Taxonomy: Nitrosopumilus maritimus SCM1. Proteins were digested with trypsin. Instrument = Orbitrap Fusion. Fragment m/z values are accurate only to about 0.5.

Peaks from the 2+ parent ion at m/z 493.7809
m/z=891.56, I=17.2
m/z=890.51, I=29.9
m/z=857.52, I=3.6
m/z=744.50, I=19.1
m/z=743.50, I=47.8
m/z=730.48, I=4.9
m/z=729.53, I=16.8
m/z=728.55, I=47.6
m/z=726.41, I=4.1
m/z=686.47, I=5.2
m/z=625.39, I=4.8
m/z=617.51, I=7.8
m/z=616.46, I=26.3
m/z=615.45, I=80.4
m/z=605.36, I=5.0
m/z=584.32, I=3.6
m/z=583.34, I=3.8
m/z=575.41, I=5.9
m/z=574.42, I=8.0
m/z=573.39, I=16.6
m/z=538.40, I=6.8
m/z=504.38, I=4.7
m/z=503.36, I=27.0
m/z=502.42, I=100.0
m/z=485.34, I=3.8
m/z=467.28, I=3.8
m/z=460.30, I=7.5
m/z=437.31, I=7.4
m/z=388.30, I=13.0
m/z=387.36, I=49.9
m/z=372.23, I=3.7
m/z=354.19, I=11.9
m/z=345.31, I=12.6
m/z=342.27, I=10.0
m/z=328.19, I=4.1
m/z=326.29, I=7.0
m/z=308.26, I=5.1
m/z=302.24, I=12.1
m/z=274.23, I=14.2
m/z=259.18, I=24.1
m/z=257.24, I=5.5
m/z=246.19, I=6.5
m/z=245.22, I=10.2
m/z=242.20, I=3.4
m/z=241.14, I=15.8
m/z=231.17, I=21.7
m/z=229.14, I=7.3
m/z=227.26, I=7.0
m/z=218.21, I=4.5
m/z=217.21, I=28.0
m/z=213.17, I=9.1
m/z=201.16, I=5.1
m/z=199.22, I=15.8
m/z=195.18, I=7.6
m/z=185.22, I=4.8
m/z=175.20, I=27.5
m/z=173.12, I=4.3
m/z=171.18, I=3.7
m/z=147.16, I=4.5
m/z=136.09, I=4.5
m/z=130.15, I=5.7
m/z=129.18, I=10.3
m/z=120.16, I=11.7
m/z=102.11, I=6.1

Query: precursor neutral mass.
Using (m/z − 1.00728) × 2, the mass is 985.547 Da.

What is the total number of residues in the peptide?
Residue count: 8.

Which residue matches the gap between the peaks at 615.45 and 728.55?
The spacing of 113.10 matches leucine or isoleucine (L/I), whose residue mass is 113.08.

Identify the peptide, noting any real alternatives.
1. EELLDLVR, probability 0.99

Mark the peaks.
{"102.11": "a1", "175.20": "y1", "231.17": "a2", "241.14": "b2-H2O", "257.24": "y2-NH3", "259.18": "b2", "274.23": "y2", "308.26": "y5++", "354.19": "b3-H2O", "372.23": "b3", "387.36": "y3", "388.30": "y3 isotope", "467.28": "b4-H2O", "502.42": "y4", "503.36": "y4 isotope", "615.45": "y5", "616.46": "y5 isotope", "728.55": "y6", "729.53": "y6 isotope", "857.52": "y7"}

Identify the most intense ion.
Identity of m/z 502.42: y4 - the last 4 residues (DLVR), charge 1+.